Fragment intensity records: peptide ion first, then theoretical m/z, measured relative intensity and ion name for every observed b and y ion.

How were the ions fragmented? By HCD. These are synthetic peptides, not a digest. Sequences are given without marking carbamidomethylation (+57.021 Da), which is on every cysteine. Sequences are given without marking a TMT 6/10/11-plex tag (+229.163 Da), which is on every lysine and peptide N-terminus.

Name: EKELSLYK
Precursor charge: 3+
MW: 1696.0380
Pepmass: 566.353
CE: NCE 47
358.7390 / 20 b2++
359.2128 / 62 b1
376.2757 / 92 y1
423.2603 / 100 b3++
479.8023 / 39 b4++
523.3184 / 63 b5++
539.3391 / 66 y2
579.8604 / 9 b6++
652.4232 / 20 y3
661.3920 / 11 b7++
669.9235 / 5 y7++
716.4707 / 8 b2
739.4551 / 32 y4
845.5133 / 20 b3
852.5392 / 11 y5
958.5974 / 9 b4
981.5818 / 6 y6
1045.6294 / 11 b5
1158.7135 / 2 b6

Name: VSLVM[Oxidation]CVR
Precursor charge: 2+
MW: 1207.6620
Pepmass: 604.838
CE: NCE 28
175.1190 / 72 y1
274.1874 / 12 y2
329.2386 / 100 b1
416.2707 / 25 b2
434.2180 / 9 y3
529.3547 / 46 b3
581.2534 / 6 y4
628.4232 / 69 b4
680.3218 / 10 y5
775.4586 / 19 b5
793.4059 / 7 y6
880.4379 / 37 y7
935.4892 / 12 b6
1034.5576 / 8 b7

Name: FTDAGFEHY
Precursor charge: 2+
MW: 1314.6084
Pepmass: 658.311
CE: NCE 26
319.1401 / 32 y2
377.2386 / 2 b1
448.1827 / 4 y3
478.2863 / 1 b2
567.7745 / 59 b8++
593.3132 / 25 b3
652.2725 / 1 y5
664.3503 / 6 b4
721.3718 / 15 b5
723.3097 / 14 y6
868.4402 / 23 b6
939.3843 / 1 y8
997.4828 / 100 b7
1134.5417 / 1 b8

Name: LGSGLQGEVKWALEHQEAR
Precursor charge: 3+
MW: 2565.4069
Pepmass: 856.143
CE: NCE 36
175.1190 / 80 y1
246.1561 / 100 y2
343.2543 / 67 b1
375.1987 / 13 y3
400.2757 / 25 b2
487.3078 / 25 b3
503.2572 / 22 y4
544.3292 / 32 b4
640.3162 / 95 y5
657.4133 / 34 b5
714.4348 / 85 b10++
748.9122 / 29 y10++
769.3588 / 33 y6
785.4719 / 36 b6
798.4464 / 69 y11++
807.4744 / 40 b11++
842.4933 / 29 b7
842.9930 / 53 b12++
862.9677 / 9 y12++
882.4428 / 37 y7
891.4785 / 25 y13++
899.5350 / 38 b13++
953.4799 / 58 y8
955.5078 / 23 y14++
964.0563 / 80 b14++
971.5359 / 54 b8
1032.5857 / 21 b15++
1040.5605 / 17 y16++
1070.6044 / 24 b9
1084.0765 / 12 y17++
1096.6150 / 20 b16++
1112.5873 / 65 y18++
1139.5592 / 71 y9
1161.1364 / 43 b17++
1196.6549 / 59 b18++
1496.8171 / 16 y10

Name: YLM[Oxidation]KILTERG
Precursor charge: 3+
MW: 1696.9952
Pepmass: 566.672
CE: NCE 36
232.1404 / 100 y2
361.1830 / 19 y3
393.2336 / 52 b1
462.2307 / 22 y4
505.8091 / 41 b4++
506.3176 / 52 b2
523.3320 / 33 y7++
562.3511 / 78 b5++
575.3148 / 26 y5
596.8497 / 15 y8++
618.8931 / 33 b6++
653.3917 / 19 y9++
669.4170 / 19 b7++
733.9383 / 22 b8++

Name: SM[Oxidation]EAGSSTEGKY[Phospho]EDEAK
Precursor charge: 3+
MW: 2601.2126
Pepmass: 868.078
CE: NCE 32
317.2022 / 16 b1
376.2757 / 22 y1
447.3128 / 22 y2
464.2376 / 5 b2
576.3555 / 57 y3
593.2802 / 12 b3
664.3173 / 6 b4
691.3824 / 13 y4
710.8599 / 8 y7++
721.3388 / 5 b5
739.3707 / 70 y8++
770.3899 / 11 b11++
803.8919 / 9 y9++
820.4250 / 100 y5
854.4158 / 10 y10++
891.9047 / 6 b12++
895.4029 / 4 b7
897.9318 / 10 y11++
941.4478 / 5 y12++
956.4260 / 6 b13++
969.9586 / 13 y13++
996.4506 / 4 b8
1005.4771 / 18 y14++
1013.9395 / 35 b14++
1063.4546 / 8 y6
1069.9984 / 3 y15++
1078.4608 / 8 b15++
1113.9794 / 3 b16++
1125.4932 / 13 b9

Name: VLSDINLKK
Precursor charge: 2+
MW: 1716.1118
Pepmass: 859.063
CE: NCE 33
329.2386 / 100 b1
376.2757 / 40 y1
442.3227 / 60 b2
537.3760 / 80 y5++
644.3817 / 80 b4
671.4290 / 40 b8++
694.9475 / 20 y8++
733.5336 / 20 y2
757.4657 / 20 b5
960.6606 / 20 y4
1073.7446 / 40 y5
1275.8037 / 20 y7
1388.8877 / 40 y8